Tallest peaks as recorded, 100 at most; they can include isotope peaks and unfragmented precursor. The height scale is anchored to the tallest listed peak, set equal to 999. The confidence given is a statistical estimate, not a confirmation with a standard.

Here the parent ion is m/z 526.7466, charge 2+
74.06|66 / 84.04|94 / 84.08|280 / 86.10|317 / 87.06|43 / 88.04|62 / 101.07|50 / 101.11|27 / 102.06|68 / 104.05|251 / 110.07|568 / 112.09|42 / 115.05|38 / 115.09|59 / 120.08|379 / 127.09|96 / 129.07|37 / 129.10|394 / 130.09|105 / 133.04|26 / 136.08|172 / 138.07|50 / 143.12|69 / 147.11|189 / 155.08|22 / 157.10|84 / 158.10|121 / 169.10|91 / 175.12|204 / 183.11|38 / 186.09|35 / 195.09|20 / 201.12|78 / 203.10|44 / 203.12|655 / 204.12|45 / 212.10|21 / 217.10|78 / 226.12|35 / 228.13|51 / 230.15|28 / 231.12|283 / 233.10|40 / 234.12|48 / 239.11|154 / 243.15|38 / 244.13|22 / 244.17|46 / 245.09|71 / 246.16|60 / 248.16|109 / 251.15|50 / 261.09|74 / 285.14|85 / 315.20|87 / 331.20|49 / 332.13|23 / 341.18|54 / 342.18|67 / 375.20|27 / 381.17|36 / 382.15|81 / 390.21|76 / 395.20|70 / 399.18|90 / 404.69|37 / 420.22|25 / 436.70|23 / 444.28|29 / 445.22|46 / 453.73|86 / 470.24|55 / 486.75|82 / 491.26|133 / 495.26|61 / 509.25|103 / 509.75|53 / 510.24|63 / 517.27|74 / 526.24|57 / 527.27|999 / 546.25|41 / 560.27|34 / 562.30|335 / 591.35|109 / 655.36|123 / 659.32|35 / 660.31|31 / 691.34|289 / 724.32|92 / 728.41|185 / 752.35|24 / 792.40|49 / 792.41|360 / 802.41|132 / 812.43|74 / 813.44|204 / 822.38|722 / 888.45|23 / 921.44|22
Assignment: MVMEATGASR (0.99)
Monoisotopic mass: 1051.4791 Da
Precursor mass error: -0.4 ppm
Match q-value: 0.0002
Precursor neutral mass: 1051.479 Da
Annotated peaks: 74.06: imm. T, 84.04: imm. E-H2O, 102.06: imm. E, 104.05: imm. M, 112.09: imm. R-NH3, 175.12: y1+, 203.12: a2+, 204.12: a2+ 13C, 231.12: b2+, 332.13: internal-MEA, 390.21: y4+, 491.26: y5+, 562.30: y6+, 691.34: y7+, 822.38: y8+, 921.44: y9+

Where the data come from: The specimen is from Enterobacter cloacae. Cells treated overnight with probe plus NV716 were bead-lysed, clicked to desthiobiotin-PEG3-azide and enriched on streptavidin. Proteins ran briefly into a NuPAGE gel and were trypsin digested. LC-MS/MS ran on a Q Exactive Plus with HCD, label-free quantification. Experimental condition: strain: ATCC 23355; material: cell lysate; extract: streptavidin enrichment of click-labelled proteins. The digestion used trypsin. Instrument | Q Exactive Plus. Processing: isotope clusters collapsed and converted to charge 1; other peaks left as measured.